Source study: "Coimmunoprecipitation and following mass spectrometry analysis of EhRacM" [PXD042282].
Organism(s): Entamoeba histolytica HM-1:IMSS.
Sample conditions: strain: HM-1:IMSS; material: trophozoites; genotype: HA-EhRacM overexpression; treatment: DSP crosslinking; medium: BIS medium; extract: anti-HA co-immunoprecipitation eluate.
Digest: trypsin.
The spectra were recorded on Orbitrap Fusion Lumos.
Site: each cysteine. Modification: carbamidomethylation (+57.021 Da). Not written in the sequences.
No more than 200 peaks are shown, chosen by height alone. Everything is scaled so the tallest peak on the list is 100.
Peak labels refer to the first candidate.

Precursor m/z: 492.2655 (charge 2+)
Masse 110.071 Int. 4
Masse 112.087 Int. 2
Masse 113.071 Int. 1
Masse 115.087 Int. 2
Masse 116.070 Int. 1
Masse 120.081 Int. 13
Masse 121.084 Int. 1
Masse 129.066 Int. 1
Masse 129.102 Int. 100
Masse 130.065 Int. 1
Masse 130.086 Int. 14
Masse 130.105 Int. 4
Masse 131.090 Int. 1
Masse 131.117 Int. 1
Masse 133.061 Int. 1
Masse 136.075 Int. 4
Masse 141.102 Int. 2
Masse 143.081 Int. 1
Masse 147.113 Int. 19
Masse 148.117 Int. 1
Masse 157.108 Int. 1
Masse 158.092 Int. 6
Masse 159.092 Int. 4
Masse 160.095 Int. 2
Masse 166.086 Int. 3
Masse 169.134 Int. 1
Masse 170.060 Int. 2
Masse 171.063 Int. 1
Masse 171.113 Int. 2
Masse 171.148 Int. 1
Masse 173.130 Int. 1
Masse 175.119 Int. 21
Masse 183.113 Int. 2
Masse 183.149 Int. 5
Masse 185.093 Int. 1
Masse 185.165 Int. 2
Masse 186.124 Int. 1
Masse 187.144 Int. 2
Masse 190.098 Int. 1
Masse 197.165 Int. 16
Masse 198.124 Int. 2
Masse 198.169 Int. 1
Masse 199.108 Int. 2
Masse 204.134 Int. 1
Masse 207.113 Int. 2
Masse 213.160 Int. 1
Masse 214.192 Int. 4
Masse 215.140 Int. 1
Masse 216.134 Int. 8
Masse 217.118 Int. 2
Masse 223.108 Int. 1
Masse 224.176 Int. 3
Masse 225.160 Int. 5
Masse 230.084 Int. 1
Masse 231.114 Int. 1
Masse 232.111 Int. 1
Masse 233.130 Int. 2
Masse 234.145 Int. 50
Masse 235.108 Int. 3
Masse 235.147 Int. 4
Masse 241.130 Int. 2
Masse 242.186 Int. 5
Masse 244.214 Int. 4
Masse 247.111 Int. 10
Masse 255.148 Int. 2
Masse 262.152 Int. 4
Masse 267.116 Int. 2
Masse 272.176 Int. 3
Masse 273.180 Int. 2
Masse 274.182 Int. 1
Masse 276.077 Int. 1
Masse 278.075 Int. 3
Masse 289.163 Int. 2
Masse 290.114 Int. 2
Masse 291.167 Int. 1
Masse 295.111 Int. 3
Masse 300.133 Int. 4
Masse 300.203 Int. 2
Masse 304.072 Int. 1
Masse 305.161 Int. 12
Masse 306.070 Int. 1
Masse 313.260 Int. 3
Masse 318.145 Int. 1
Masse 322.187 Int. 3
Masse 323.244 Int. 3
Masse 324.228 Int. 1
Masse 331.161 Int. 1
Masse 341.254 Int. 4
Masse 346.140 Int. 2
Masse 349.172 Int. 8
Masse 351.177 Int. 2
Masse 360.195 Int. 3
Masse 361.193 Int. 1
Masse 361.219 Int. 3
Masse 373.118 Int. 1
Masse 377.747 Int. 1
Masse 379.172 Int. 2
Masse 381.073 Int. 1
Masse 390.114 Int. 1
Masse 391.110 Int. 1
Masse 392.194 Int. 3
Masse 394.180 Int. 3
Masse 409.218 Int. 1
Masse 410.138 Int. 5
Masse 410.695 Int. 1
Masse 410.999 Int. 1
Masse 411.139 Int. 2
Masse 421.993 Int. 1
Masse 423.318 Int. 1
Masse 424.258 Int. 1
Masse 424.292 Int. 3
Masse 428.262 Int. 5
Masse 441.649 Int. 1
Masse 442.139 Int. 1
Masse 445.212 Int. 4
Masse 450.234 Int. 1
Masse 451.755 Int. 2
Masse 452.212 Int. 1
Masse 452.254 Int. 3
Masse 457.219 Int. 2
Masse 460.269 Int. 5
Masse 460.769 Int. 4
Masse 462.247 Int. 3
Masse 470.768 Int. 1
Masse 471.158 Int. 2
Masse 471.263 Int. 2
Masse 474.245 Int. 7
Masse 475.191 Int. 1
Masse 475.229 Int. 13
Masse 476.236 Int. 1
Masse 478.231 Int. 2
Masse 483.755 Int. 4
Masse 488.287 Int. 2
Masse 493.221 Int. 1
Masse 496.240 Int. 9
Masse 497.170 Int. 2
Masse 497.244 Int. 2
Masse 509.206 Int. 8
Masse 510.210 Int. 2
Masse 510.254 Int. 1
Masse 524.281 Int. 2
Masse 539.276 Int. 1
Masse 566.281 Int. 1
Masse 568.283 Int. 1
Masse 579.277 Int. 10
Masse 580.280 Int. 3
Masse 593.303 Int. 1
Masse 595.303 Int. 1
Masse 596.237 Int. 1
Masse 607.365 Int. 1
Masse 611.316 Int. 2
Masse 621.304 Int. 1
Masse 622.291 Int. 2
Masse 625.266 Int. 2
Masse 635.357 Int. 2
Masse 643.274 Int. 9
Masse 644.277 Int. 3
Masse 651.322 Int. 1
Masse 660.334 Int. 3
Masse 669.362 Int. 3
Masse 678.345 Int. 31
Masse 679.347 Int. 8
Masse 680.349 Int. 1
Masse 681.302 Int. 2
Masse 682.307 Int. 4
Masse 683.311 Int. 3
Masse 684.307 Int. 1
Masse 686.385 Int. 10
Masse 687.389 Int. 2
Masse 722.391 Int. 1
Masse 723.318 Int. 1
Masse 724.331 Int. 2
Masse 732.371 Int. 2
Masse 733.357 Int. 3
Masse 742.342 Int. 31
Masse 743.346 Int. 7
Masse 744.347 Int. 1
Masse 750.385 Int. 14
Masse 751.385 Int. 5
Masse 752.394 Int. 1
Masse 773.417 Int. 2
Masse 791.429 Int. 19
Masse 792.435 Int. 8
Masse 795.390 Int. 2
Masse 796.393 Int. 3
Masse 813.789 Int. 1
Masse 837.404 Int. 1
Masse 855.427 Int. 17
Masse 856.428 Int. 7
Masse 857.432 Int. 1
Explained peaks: y1 (147.113), y2 (234.145), y3 (349.172), y4 (496.240), y5 (643.274), y6 (742.342), y7 (855.427), b2 (242.186), b3 (341.254), b4 (488.287), b5 (635.357), b6 (750.385), y1-H2O (129.102), y1-NH3 (130.086), y2-H2O (216.134), y2-NH3 (217.118), y3-H2O (331.161), y4-H2O (478.231), y5-CH4SO (579.277), y5-H2O (625.266), y6-CH4SO (678.345), y6-H2O (724.331), y7-CH4SO (791.429), b2-H2O (224.176), b2-NH3 (225.160), b3-H2O (323.244), b3-NH3 (324.228), b4-CH4SO (424.292), b4-NH3 (471.263), b6-CH4SO (686.385), b6-H2O (732.371), b6-NH3 (733.357), b7-CH4SO (773.417), b7-NH3²⁺ (410.695), a2 (214.192), a3 (313.260), a5 (607.365), a6 (722.391), precursor-CH4SO²⁺ (460.269), precursor-NH3²⁺ (483.755), internal-IVM(+15.99) (360.195), internal-VM(+15.99)F (394.180), internal-M(+15.99)FD (410.138), internal-M(+15.99)FDS (497.170), internal-VM(+15.99)FD (509.206), immonium F (120.081), immonium F+i (121.084), y1-H2O+i (130.105), y1-NH3+i (131.090), y1+i (148.117), y2+i (235.147), internal-M(+15.99)FD+i (411.139), precursor-CH4SO²⁺+i (460.769), y4+i (497.244), internal-VM(+15.99)FD+i (510.210), y5-CH4SO+i (580.280), y5+i (644.277), y6-CH4SO+i (679.347), y6-CH4SO+2i (680.349), b6-CH4SO+i (687.389), y6+i (743.346), y6+2i (744.347), b6+i (751.385), b6+2i (752.394), y7-CH4SO+i (792.435), y7+i (856.428), y7+2i (857.432)
Assignment: KIVM(+15.99)FDSK (prob. 99%)
Theoretical neutral mass: 982.5158 Da
Matched intensity: 64%
Bonds covered: 7 of 7
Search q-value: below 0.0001
Precursor neutral mass: 982.516 Da
Residues whose order the peaks leave open: none